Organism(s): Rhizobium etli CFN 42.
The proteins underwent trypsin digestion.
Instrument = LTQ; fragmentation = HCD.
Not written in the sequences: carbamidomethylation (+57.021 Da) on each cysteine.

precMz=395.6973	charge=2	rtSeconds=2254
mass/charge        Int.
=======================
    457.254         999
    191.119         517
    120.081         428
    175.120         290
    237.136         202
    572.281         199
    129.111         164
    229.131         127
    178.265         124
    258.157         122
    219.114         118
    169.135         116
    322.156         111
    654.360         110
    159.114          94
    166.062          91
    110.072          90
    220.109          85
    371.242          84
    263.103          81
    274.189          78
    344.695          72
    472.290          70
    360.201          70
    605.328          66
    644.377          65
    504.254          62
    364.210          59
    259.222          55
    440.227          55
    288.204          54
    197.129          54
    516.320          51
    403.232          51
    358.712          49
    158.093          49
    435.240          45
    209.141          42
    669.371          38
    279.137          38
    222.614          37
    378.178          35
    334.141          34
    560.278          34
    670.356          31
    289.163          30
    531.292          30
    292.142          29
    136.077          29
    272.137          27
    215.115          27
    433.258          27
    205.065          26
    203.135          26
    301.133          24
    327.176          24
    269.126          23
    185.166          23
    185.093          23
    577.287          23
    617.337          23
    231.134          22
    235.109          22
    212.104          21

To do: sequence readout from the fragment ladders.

The precursor ion (m/z 395.6973, charge 2+) has a neutral mass of 789.380 Da.

y series, C-terminal residue first, counted from water plus a proton (19.018):
y1 175.120: +156.102 = R
y2 289.163: +114.043 = N
y3 360.201: +71.038 = A
y4 457.254: +97.053 = P
y5 572.281: +115.027 = D
How far from the last y ion to MH+? 218.11 = a mass that would fit A + F

From a start of one proton (1.007), the b ions read from the N-terminal end:
b2 219.114: +218.107 = a mass that would fit A + F
b3 334.141: +115.027 = D

What the steps support is [218.107 Da]DPANR; they leave the rest open.

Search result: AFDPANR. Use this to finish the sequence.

- AF: calculated 218.106, observed 218.107
Calculated mass 789.377 Da; observed 789.380 Da.

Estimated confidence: 99%
Fragment annotation: 120.081 [imm(F)], 158.093 [y1-NH3], 175.120 [y1], 191.119 [a2], 219.114 [b2], 229.131 [y4++], 235.109 [int FD-CO], 263.103 [int FD], 272.137 [y2-NH3], 289.163 [y2], 334.141 [b3], 360.201 [y3], 440.227 [y4-NH3], 457.254 [y4], 572.281 [y5]